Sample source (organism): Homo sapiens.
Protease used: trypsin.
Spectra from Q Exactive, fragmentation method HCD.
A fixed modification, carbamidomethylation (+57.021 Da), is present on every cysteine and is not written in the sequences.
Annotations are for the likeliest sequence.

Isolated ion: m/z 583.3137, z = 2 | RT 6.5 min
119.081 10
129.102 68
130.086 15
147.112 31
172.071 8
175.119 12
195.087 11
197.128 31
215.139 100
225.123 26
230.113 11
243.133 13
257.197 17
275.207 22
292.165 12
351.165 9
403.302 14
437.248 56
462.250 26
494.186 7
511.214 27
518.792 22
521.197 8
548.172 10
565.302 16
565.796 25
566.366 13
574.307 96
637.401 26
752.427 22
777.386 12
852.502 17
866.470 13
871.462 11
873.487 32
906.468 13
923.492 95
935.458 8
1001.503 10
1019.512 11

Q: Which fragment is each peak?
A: 147.112 -> y1 +K, 275.207 -> y2 +K, 403.302 -> y3 +K, 566.366 -> y4 +Y, 637.401 -> y5 +A, 752.427 -> y6 +D, 866.470 -> y7 +N, 923.492 -> y8 +G, 462.250 -> y8++, 518.792 -> y9++ +L, 243.133 -> b2 +EL, 1019.512 -> b9, 129.102 -> y1-H2O, 130.086 -> y1-NH3, 257.197 -> y2-H2O, 906.468 -> y8-NH3, 225.123 -> b2-H2O, 511.214 -> b5-H2O, 1001.503 -> b9-H2O, 215.139 -> a2, 574.307 -> p-H2O++, 172.071 -> int(GN), 292.165 -> int(YK)

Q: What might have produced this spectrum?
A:
  ELGNDAYKKK: very strong

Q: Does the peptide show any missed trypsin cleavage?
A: 2 found, after K8 and K9.

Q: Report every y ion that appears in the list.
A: y1, y2, y3, y4, y5, y6, y7, y8 and y9.

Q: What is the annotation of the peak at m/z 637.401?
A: The peak at m/z 637.401 belongs to y5, i.e. the last 5 residues (AYKKK), charge 1+.

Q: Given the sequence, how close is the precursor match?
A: The error is -0.9 ppm relative to the theoretical m/z of 583.3142.